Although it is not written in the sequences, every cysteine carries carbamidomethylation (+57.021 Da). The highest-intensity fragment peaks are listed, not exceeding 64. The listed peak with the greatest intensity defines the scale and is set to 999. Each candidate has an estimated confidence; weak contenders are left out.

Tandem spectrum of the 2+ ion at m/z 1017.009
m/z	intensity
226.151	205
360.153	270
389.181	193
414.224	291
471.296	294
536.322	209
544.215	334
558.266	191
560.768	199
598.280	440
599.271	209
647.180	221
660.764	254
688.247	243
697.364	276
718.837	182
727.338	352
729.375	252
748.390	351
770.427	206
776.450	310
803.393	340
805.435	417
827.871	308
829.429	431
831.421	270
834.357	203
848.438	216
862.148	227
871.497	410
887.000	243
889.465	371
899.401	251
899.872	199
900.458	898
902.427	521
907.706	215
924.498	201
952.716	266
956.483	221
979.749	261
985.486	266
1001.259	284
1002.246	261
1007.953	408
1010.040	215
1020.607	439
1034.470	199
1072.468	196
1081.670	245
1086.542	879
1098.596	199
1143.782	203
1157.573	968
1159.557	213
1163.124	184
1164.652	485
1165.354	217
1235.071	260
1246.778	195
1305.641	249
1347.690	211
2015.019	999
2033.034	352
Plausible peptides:
* QSLAESLFAWACQSPLPK: fairly high
Mods: only the fixed ones | Matched intensity: 20% | Bonds covered: 5 of 17 | From protein: MKIAA0225 protein (Nup205, Q6ZQG1) | Residues: 285-302 | Residues whose order the peaks leave open: Q1-L7, C12-K18
Matched peaks:
y7: 829.43
y8: 900.46
y9: 1086.54
y10: 1157.57
b7: 729.38
b6-H2O: 598.28
b6-NH3: 599.27

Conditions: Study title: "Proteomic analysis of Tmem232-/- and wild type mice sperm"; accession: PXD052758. The sample material stems from Mus musculus. The study asks how loss of the transmembrane protein TMEM232 causes immotile, malformed sperm and male infertility in mice. Sperm from caudal epididymides of three Tmem232 knockout and three wild-type adult mice were compared by TMT-labelled quantitative proteomics. Experimental condition: material: sperm from caudal epididymis; time: 8 weeks old; multiplexed genotypes: Tmem232 knockout and wild type. Enzyme used for proteolysis: trypsin. Instrument | timsTOF Pro. Peaks come from MaxQuant's processed lists, in which most multiply charged fragments are given as 1+.